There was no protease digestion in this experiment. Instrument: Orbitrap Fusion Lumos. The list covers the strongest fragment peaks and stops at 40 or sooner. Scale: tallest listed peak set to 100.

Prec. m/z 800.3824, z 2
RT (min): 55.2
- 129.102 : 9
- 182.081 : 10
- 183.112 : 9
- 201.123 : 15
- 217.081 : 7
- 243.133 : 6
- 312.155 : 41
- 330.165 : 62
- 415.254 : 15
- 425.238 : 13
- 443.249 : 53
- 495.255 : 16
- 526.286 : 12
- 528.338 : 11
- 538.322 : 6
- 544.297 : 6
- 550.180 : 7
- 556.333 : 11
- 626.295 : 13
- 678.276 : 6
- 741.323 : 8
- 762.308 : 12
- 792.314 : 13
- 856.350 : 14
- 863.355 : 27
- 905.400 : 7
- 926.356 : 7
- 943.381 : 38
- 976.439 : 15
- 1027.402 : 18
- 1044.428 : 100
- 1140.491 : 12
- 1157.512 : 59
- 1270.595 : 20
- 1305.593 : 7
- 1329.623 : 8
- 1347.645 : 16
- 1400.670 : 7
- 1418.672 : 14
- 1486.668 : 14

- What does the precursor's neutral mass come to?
  First m/z − 1.00728, then × 2: 1598.750 Da.

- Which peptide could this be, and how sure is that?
  - ISELLTSDDMKNAY, secure, 99%

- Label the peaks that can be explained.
  182.08 -> y(1), 183.11 -> b(2)-H2O, 201.12 -> b(2), 217.08 -> int SE, 243.13 -> int EL, 312.16 -> b(3)-H2O, 330.17 -> b(3), 415.25 -> a(4), 425.24 -> b(4)-H2O, 443.25 -> b(4), 495.26 -> y(4), 528.34 -> a(5), 538.32 -> b(5)-H2O, 556.33 -> b(5), 626.30 -> y(5), 741.32 -> y(6), 856.35 -> y(7), 926.36 -> y(8)-NH3, 943.38 -> y(8), 1027.40 -> y(9)-NH3, 1044.43 -> y(9), 1140.49 -> y(10)-NH3, 1157.51 -> y(10), 1270.60 -> y(11), 1329.62 -> b(12)-H2O, 1347.65 -> b(12), 1400.67 -> b(13)-H2O, 1418.67 -> b(13), 1486.67 -> y(13)

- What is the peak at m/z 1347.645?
  Ion b(12) is the peak at m/z 1347.645: the first 12 residues (ISELLTSDDMKN), charge 1+.

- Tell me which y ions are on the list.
  y1, y4, y5, y6, y7, y8, y9, y10, y11 and y13.

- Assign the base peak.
  m/z 1044.428 is identified as y(9), representing the last 9 residues (TSDDMKNAY), charge 1+.

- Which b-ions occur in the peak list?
  b2, b3, b4, b5, b12 and b13.